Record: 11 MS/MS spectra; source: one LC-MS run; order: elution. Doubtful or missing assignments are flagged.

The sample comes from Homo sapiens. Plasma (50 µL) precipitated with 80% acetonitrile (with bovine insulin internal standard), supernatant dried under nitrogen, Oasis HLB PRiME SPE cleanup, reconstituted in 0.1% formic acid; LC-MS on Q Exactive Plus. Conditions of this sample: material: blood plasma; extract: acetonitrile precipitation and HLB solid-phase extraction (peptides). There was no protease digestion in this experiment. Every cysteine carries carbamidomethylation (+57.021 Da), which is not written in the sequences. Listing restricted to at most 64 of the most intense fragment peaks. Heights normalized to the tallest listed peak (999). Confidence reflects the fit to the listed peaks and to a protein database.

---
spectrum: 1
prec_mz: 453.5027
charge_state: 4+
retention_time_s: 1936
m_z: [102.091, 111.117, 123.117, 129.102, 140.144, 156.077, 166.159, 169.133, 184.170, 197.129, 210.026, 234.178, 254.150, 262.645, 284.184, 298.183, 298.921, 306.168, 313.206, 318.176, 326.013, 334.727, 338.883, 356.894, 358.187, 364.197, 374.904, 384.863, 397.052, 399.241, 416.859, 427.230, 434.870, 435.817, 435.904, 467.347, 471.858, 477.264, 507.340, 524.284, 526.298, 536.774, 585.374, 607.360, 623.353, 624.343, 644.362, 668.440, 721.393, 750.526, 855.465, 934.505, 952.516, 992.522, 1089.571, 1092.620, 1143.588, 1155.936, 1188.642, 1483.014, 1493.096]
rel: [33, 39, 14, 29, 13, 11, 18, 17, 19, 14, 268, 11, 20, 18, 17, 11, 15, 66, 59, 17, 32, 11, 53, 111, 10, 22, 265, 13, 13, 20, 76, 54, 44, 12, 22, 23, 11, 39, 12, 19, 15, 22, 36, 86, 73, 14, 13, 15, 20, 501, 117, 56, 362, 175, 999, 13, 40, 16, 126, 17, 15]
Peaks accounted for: 156.077 y1 | 992.522 y8 | 1089.571 y9 | 1188.642 y10 | 644.362 y11 2+ | 721.393 y13 2+ | 427.230 b6 | 524.284 b7 | 623.353 b8 | 536.774 y9-NH3 2+ | 129.102 a2 | 254.150 int(GPV)
ID: VGAAAGPVVPPCPGRIRH
Estimated probability: 90%
Molecular formula: C79H131N27O20S
Precursor mass error: +1.8 ppm
Protein: Alpha-2-HS-glycoprotein (AHSG, P02765)
Position in protein: 347-364
Precursor neutral mass: 1809.982 Da

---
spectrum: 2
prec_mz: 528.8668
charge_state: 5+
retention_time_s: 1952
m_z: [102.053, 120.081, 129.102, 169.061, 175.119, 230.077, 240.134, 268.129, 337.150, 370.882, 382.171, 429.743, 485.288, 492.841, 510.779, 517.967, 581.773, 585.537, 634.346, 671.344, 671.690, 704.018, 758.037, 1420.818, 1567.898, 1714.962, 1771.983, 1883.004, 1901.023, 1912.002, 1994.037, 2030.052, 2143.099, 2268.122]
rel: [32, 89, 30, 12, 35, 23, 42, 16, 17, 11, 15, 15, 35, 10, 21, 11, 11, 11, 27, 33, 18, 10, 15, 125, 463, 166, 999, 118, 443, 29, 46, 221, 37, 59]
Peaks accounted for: 175.119 y1 | 1420.818 y12 | 1567.898 y13 | 1714.962 y14 | 1771.983 y15 | 1901.023 y16 | 634.346 y16 3+ | 2030.052 y17 | 169.061 b2 | 268.129 b3 | 382.171 b4 | 1883.004 y16-H2O | 240.134 a3 | 230.077 int(ND) | 120.081 imm. F
ID: [Gln->pyro-Glu]-QGVNDNEEGFFSARGHRPLDKKR
Estimated probability: 90%
Molecular formula: C113H174N38O36
Precursor mass error: +0.9 ppm
Protein: Fibrinogen beta chain (FGB, P02675)
Position in protein: 31-53
Precursor neutral mass: 2639.298 Da

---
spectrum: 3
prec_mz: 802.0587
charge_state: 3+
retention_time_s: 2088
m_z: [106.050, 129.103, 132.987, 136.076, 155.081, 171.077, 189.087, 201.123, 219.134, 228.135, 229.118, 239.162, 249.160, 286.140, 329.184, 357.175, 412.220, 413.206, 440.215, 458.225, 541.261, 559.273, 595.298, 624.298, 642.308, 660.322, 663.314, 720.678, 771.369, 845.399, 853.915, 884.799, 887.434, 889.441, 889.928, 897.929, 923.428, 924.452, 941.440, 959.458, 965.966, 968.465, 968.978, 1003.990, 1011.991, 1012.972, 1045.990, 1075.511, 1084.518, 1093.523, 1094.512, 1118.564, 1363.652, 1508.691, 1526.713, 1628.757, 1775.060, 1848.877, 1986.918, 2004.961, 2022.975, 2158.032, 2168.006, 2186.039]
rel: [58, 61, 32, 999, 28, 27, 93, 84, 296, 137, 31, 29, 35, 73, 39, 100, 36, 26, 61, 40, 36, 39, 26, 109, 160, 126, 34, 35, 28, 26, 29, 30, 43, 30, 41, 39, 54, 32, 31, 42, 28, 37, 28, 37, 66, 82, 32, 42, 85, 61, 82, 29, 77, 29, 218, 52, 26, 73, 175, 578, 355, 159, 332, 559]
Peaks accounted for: 106.050 y1 | 219.134 y2 | 228.135 b3 | 357.175 b4 | 458.225 b5 | 559.273 b6 | 660.322 b7 | 853.915 b16 2+ | 889.441 b17 2+ | 2022.975 b20 | 1011.991 b20 2+ | 2186.039 b21 | 1093.523 b21 2+ | 201.123 y2-H2O | 440.215 b5-H2O | 541.261 b6-H2O | 642.308 b7-H2O | 2004.961 b20-H2O | 1084.518 b21-H2O 2+ | 329.184 a4 | 2158.032 a21 | 229.118 int(VE) | 286.140 int(GVE) | 136.076 imm. Y
ID: AGVETTTPSKQSNNKYAASSYLS
Estimated probability: 99%
Molecular formula: C102H162N28O39
Precursor mass error: -0.5 ppm
Precursor neutral mass: 2403.154 Da

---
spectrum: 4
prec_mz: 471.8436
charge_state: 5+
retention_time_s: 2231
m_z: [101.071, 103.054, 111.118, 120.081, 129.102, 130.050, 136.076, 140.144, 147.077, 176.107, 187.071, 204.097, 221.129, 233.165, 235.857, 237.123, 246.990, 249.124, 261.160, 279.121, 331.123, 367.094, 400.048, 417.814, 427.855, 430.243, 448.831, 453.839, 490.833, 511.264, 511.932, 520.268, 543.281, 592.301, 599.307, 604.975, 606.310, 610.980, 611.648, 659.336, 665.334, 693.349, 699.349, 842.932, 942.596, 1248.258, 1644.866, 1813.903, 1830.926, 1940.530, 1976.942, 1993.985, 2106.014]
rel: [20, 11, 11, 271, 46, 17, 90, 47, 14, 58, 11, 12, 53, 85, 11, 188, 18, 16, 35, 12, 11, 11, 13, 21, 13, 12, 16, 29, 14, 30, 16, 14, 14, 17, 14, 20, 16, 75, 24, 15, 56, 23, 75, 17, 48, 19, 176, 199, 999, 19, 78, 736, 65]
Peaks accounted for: 147.077 y1 | 204.097 y2 | 430.243 y7 2+ | 511.264 y12 3+ | 1644.866 y13 | 1830.926 y15 | 610.980 y15 3+ | 1993.985 y16 | 665.334 y16 3+ | 261.160 b2 | 130.050 y1-NH3 | 187.071 y2-NH3 | 693.349 y11-H2O 2+ | 1813.903 y15-NH3 | 1976.942 y16-NH3 | 233.165 a2 | 221.129 int(FT-CO) | 249.124 int(FT) | 101.071 imm. Q | 120.081 imm. F | 136.076 imm. Y
ID: IFTYGELQRMQEKERNKGQ
Estimated probability: 90%
Molecular formula: C101H163N31O32S
Precursor mass error: +0.6 ppm
Protein: Promotilin (MLN, P12872)
Position in protein: 29-47
Precursor neutral mass: 2354.182 Da

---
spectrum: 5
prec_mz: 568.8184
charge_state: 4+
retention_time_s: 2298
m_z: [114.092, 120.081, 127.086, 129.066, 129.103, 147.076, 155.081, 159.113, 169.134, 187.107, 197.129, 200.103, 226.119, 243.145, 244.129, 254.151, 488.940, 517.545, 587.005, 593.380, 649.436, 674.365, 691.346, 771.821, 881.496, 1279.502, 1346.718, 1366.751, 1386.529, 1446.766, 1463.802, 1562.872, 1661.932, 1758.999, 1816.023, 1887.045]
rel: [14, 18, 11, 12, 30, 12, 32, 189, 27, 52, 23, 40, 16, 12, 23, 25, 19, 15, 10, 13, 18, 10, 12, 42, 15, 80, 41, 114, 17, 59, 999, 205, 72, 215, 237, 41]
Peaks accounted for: 197.129 y3 2+ | 1366.751 y11 | 1463.802 y12 | 1562.872 y13 | 1661.932 y14 | 1758.999 y15 | 587.005 y15 3+ | 1816.023 y16 | 1887.045 y17 | 187.107 b2 | 244.129 b3 | 1446.766 y12-NH3 | 226.119 b3-H2O | 159.113 a2 | 127.086 int(GP-CO) | 129.066 int(GA) | 155.081 int(GP) | 200.103 int(GAA) | 254.151 int(GPV) | 120.081 imm. F
ID: SVGAAAGPVVPPCPGRIRHFKV
Estimated probability: 90%
Molecular formula: C102H166N32O25S
Precursor mass error: +1.0 ppm
Protein: Alpha-2-HS-glycoprotein (AHSG, P02765)
Position in protein: 346-367
Precursor neutral mass: 2271.244 Da

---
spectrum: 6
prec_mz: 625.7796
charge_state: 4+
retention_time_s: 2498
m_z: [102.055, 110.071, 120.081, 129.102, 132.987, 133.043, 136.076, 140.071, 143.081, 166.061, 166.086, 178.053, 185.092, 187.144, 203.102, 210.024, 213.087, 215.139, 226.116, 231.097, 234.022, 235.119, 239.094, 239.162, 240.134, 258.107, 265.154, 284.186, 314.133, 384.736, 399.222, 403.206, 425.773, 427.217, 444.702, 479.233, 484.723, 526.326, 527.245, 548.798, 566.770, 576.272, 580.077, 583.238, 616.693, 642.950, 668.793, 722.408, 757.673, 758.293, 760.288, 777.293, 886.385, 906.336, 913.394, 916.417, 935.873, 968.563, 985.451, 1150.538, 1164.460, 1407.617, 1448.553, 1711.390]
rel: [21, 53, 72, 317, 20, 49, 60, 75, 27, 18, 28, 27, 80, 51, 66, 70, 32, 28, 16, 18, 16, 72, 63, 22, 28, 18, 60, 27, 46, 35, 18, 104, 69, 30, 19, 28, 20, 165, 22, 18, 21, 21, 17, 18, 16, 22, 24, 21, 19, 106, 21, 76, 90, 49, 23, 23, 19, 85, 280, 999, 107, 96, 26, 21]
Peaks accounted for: 166.086 y1 | 265.154 y2 | 916.417 y7 | 527.245 y8 2+ | 1150.538 y9 | 668.793 y11 2+ | 1407.617 y12 | 642.950 y16 3+ | 231.097 b2 | 566.770 y9-H2O 2+ | 213.087 b2-H2O | 314.133 b3-H2O | 427.217 b4-H2O | 102.055 a1 | 203.102 a2 | 143.081 int(AA) | 187.144 int(TL-CO) | 215.139 int(TL) | 235.119 int(PH) | 258.107 int(AAD) | 758.293 int(PHECYA) | 110.071 imm. H | 120.081 imm. F | 133.043 imm. C(cam) | 136.076 imm. Y
ID: ETTLEKCCAAADPHECYAKVF
Estimated probability: 90%
Molecular formula: C106H162N28O36S3
Precursor mass error: +1.0 ppm
Protein: Albumin (ALB, P02768)
Position in protein: 378-398
Precursor neutral mass: 2499.089 Da

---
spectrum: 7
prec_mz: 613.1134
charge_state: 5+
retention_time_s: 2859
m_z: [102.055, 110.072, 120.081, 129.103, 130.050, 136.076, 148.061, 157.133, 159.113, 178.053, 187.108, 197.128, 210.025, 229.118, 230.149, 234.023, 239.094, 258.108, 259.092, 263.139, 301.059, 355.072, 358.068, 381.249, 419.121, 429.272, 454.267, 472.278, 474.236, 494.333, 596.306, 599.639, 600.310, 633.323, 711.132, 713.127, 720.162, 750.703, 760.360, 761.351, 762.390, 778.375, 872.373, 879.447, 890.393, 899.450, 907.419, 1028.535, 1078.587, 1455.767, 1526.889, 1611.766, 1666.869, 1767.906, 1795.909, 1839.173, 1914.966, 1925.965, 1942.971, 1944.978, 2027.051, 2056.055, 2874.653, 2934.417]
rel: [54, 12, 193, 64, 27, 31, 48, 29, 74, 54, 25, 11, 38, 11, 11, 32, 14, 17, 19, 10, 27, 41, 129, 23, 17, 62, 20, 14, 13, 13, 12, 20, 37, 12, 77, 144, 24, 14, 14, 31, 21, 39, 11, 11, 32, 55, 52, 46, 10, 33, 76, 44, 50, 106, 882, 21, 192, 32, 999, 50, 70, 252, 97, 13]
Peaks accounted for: 148.061 y1 | 778.375 y6 | 907.419 y7 | 1455.767 b11 | 1666.869 b13 | 1795.909 b14 | 1942.971 b15 | 2056.055 b16 | 1028.535 b16 2+ | 130.050 y1-H2O | 258.108 y2-H2O | 259.092 y2-NH3 | 419.121 y3-NH3 | 760.360 y6-H2O | 761.351 y6-NH3 | 890.393 y7-NH3 | 1925.965 b15-NH3 | 157.133 a2 | 1767.906 a14 | 229.118 int(ID) | 230.149 int(TK) | 472.278 int(ETKI) | 102.055 imm. E | 110.072 imm. H | 120.081 imm. F
ID: AIDKCWKIRHFPNEFIVETKICQE
Estimated probability: 90%
Molecular formula: C138H213N37O38S2
Precursor mass error: -0.2 ppm
Protein: Integral membrane protein 2A (ITM2A, O43736)
Position in protein: 240-263
Precursor neutral mass: 3060.531 Da

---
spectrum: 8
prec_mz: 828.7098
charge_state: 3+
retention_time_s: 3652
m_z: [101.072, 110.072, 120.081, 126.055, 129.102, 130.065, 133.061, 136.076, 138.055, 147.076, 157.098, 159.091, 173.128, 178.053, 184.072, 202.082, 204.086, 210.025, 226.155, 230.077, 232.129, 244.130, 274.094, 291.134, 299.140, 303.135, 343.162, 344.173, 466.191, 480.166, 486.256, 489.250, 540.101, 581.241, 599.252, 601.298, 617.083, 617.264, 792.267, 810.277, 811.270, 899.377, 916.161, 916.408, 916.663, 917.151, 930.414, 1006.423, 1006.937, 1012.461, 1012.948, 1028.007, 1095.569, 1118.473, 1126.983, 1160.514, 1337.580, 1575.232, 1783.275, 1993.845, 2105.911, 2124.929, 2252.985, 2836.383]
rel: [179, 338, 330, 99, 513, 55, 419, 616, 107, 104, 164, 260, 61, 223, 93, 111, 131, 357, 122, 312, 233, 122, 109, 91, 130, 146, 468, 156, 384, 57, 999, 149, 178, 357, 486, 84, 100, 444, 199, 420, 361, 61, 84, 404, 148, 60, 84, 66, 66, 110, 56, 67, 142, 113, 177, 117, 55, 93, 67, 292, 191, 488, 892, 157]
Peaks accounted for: 133.061 y2 | 232.129 y3 | 230.077 b2 | 343.162 b3 | 916.408 b8 | 1160.514 b10 | 1006.423 b16 2+ | 2124.929 b17 | 2252.985 b18 | 1126.983 b18 2+ | 899.377 b8-NH3 | 1993.845 b16-H2O | 1118.473 b18-NH3 2+ | 202.082 a2 | 486.256 int(LEDK) | 101.072 imm. Q | 110.072 imm. H | 120.081 imm. F | 136.076 imm. Y | 159.091 imm. W
ID: NDLEDKNSPFYYDWHSLQVGG
Estimated probability: 90%
Molecular formula: C112H154N28O37
Precursor mass error: +1.9 ppm
Protein: FXYD domain-containing ion transport regulator 3 (FXYD3, Q14802)
Position in protein: 21-41
Precursor neutral mass: 2483.108 Da

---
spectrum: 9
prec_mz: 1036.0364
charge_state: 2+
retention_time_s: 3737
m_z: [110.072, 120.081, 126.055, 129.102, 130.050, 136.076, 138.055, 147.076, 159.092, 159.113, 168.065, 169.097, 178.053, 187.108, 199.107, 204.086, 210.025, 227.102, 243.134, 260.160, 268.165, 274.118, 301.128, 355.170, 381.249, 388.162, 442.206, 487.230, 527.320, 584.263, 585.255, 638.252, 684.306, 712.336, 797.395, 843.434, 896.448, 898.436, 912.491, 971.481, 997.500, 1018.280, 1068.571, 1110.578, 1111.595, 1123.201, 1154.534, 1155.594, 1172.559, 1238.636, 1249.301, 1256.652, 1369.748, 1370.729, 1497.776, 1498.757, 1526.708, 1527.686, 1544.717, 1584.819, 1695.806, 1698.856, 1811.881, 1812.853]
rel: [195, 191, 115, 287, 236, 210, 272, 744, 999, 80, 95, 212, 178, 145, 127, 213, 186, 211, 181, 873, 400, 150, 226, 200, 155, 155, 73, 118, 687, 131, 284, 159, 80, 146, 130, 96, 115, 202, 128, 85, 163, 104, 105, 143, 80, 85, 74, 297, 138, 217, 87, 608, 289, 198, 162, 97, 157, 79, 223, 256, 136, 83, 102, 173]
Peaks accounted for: 147.076 y1 | 260.160 y2 | 527.320 y5 | 912.491 y8 | 1068.571 y10 | 1155.594 y11 | 1256.652 y12 | 1369.748 y13 | 1584.819 y16 | 1698.856 y17 | 187.108 b2 | 487.230 b4 | 1811.881 b18 | 130.050 y1-NH3 | 243.134 y2-NH3 | 1238.636 y12-H2O | 169.097 b2-H2O | 355.170 b3-H2O | 684.306 b7-H2O | 797.395 b8-H2O | 898.436 b9-H2O | 1526.708 b15-H2O | 1695.806 b17-NH3 | 159.113 a2 | 268.165 int(PAV) | 274.118 int(SW) | 301.128 int(WN) | 381.249 int(PAVL) | 388.162 int(SWN) | 110.072 imm. H | 120.081 imm. F | 159.092 imm. W
ID: VSWNSGALTSGVHTFPAVLQ
Estimated probability: 99%
Molecular formula: C94H143N25O28
Precursor mass error: +2.3 ppm
Precursor neutral mass: 2070.058 Da

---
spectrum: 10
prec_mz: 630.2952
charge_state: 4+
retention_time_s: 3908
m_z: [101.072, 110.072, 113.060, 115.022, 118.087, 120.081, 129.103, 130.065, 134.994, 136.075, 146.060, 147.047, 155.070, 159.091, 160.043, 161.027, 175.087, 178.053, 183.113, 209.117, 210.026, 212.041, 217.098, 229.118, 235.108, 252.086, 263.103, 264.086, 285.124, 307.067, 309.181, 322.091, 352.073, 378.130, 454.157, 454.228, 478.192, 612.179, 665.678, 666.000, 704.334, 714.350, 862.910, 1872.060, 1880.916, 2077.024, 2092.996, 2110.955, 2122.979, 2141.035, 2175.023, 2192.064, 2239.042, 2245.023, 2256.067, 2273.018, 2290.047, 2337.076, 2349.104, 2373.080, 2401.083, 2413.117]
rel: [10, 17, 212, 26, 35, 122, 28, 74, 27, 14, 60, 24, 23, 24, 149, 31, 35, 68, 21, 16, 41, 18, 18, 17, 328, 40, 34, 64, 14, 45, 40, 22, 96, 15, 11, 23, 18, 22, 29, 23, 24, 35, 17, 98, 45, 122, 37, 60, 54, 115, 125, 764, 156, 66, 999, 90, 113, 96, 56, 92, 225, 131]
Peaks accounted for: 118.087 y1 | 862.910 y13 2+ | 1880.916 y14 | 2141.035 y16 | 714.350 y16 3+ | 2256.067 y17 | 263.103 b2 | 378.130 b3 | 2273.018 b17 | 2401.083 b18 | 229.118 y2-NH3 | 2192.064 y17-CH4SO | 2239.042 y17-NH3 | 2337.076 b18-CH4SO | 235.108 a2 | 2245.023 a17 | 2373.080 a18 | 101.072 imm. Q | 120.081 imm. F | 136.075 imm. Y | 159.091 imm. W
ID: DFDM[Oxidation]LRCMLGRVYRPCWQV
Estimated probability: 80%
Close rivals: DFDMLRCM[Oxidation]LGRVYRPCWQV [5%]
The doubt is over which residue is modified.
Protein: Pro-MCH (PMCH, P20382)
Position in protein: 147-165
Precursor neutral mass: 2517.152 Da

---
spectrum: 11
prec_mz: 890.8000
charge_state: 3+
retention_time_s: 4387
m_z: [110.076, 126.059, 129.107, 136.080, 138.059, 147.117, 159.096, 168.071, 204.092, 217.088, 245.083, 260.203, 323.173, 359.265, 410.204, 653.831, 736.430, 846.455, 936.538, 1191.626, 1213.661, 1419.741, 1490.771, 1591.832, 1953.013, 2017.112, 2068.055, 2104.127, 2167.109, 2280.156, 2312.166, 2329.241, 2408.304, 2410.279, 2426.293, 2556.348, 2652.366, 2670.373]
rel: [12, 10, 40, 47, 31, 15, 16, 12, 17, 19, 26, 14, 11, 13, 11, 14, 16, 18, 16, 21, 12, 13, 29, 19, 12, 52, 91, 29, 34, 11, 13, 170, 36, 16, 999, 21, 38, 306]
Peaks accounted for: 359.265 y3 | 736.430 y6 | 936.538 y8 | 2017.112 y17 | 2104.127 y18 | 2329.241 y20 | 2426.293 y21 | 1213.661 y21 2+ | 2408.304 y21-H2O | 2670.373 p | 323.173 int(PPQ) | 410.204 int(PPQS)
ID: DEPPQSPWDRVKDLATVYVDVLK
Estimated probability: 90%
Molecular formula: C121H188N30O38
Precursor mass error: +3.0 ppm
Protein: Apolipoprotein A-I (APOA1, P02647)
Position in protein: 25-47
Precursor neutral mass: 2669.378 Da